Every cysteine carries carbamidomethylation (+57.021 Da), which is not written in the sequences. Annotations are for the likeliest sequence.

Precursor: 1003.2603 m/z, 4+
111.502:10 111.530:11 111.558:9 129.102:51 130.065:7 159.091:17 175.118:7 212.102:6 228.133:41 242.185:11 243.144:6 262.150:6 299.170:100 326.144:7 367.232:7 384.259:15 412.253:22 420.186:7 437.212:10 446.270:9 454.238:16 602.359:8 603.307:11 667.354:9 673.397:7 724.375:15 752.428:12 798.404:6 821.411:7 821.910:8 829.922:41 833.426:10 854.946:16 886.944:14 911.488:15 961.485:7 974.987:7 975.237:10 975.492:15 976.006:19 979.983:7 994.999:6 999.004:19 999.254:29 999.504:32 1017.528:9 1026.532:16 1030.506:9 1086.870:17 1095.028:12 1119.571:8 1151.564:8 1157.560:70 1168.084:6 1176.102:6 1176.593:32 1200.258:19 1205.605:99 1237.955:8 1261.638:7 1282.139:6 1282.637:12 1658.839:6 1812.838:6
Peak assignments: 175.118: y1 +R, 262.150: y2 +S, 446.270: y4 +AL, 602.359: y6 +GV, 673.397: y7 +A, 833.426: y8 +C, 961.485: y9 +Q, 1205.605: y11 +PF, 603.307: y11++, 667.354: y12++ +K, 724.375: y13++ +N, 1658.839: y15 +PN, 829.922: y15++, 886.944: y16++ +N, 979.983: y17++ +W, 1030.506: y18++ +T, 1095.028: y19++ +E, 1151.564: y20++ +I, 1086.870: y29+++, 1157.560: y31+++ +PD, 1200.258: y32+++ +K, 1237.955: y33+++ +L, 1261.638: y34+++ +A, 974.987: y35++++ +N, 228.133: b2 +LN, 299.170: b3 +A, 412.253: b4 +L, 752.428: b7 +KPD, 798.404: b15++, 854.946: b16++ +L, 911.488: b17++ +I, 976.006: b18++ +E, 1026.532: b19++ +T, 1119.571: b20++ +W, 1176.593: b21++ +N, 1282.139: b23++ +PN, 821.411: y15-NH3++, 1017.528: b19-H2O++, 1168.084: b21-NH3++, 384.259: a4, 999.004: prec-NH3++++, 212.102: NP internal, 242.185: LK internal, 243.144: NK internal, 326.144: NPN internal, 454.238: PNNK internal, 159.091: Imm-W, 821.910: y15-NH3++ iso1, 975.237: y35++++ iso1, 975.492: y35++++ iso2, 999.254: prec-NH3++++ iso1, 999.504: prec-NH3++++ iso2, 1282.637: b23++ iso1
Sequence: LNALKPDN[+0.9840]RIESEGGLIETWNPNNKPFQCAGVALSR - 85%
Modifications: deamidation on N8
Chemical formula: C174H277N51O56S
Calculated mass: 4009.0116 Da
Mass error: +0.1 ppm
Matched intensity: 88%
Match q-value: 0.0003
Species: Glycine max
Neutral mass: 4009.012 Da
Order not shown by the fragments: P6-D7, N8-G15, P22-N23, P26-F27, G31-V32, A33-L34

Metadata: Sample conditions: organism: Glycine max; material: soybean protein isolate; extract: alkaline extraction, acid precipitation, soluble at pH 7.2, ultrafiltration 3 kDa. Digestion of the proteins employed trypsin. The fragmentation method was HCD, and the measurements were made on Orbitrap Exploris 480.